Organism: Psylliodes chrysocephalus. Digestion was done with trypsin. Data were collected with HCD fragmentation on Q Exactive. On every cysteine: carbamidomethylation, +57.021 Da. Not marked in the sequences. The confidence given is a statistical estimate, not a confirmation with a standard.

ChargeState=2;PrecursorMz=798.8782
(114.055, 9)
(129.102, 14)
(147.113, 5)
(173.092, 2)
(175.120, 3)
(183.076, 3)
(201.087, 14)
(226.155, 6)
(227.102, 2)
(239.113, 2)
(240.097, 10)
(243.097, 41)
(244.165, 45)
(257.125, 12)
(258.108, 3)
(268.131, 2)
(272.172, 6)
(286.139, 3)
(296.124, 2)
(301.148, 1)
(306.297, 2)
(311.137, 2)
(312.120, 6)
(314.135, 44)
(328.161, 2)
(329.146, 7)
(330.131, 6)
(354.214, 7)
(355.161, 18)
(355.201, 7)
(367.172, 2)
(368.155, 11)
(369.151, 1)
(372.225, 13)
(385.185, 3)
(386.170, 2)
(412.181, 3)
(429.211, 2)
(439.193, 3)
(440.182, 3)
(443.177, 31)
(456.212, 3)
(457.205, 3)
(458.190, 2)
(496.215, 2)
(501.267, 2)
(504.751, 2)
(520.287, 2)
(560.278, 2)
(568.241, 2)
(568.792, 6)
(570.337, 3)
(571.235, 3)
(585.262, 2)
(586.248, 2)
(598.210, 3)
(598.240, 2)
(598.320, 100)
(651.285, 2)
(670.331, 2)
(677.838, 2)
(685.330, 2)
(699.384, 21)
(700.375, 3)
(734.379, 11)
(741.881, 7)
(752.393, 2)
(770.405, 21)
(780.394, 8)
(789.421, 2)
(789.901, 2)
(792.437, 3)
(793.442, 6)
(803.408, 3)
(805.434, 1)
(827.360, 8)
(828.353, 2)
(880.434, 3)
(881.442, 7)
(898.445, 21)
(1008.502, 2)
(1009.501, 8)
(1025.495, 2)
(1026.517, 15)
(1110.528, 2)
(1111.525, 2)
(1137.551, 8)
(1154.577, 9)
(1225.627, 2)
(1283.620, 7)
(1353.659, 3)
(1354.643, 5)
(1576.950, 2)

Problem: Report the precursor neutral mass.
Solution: (m/z − 1.00728) × 2 = 1595.742 Da.

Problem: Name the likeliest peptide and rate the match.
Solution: [+42.0106]-AEAEQQQATPEQPK [secure]

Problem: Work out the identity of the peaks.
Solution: 147.11 y1 +K; 244.17 y2 +P; 372.23 y3 +Q; 501.27 y4 +E; 598.32 y5 +P; 770.41 y7 +AT; 1026.52 y9 +QQ; 1154.58 y10 +Q; 1283.62 y11 +E; 677.84 y12^2 +A; 114.06 b1 +[+42.0106]-A; 243.10 b2 +E; 314.14 b3 +A; 443.18 b4 +E; 571.24 b5 +Q; 827.36 b7 +QQ; 129.10 y1-H2O; 226.16 y2-H2O; 354.21 y3-H2O; 355.20 y3-NH3; 752.39 y7-H2O; 881.44 y8-NH3; 1008.50 y9-H2O; 1009.50 y9-NH3; 1137.55 y10-NH3; 568.79 y10-H2O^2; 296.12 b3-H2O; 286.14 a3; 173.09 int(AT); 183.08 int(EA-H2O); 201.09 int(EA); 227.10 int(PE); 240.10 int(EQ-H2O); 257.13 int(QQ); 258.11 int(EQ); 301.15 int(QAT); 311.14 int(AEQ-H2O); 312.12 int(EAE-H2O); 328.16 int(QQA); 329.15 int(AEQ); 330.13 int(EAE); 355.16 int(PEQ); 368.16 int(EQQ-H2O); 385.19 int(QQQ); 386.17 int(EQQ); 429.21 int(QQAT); 456.21 int(TPEQ); 457.21 int(AEQQ); 458.19 int(EAEQ)

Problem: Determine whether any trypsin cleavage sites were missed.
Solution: Missed sites: 0.

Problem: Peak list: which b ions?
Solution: b1, b2, b3, b4, b5 and b7.

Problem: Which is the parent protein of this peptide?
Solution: CSD domain-containing protein (PSYICH_LOCUS6521, A0A9P0CRY3), residues 2 to 15; the same sequence is also encoded elsewhere (other genes: 1).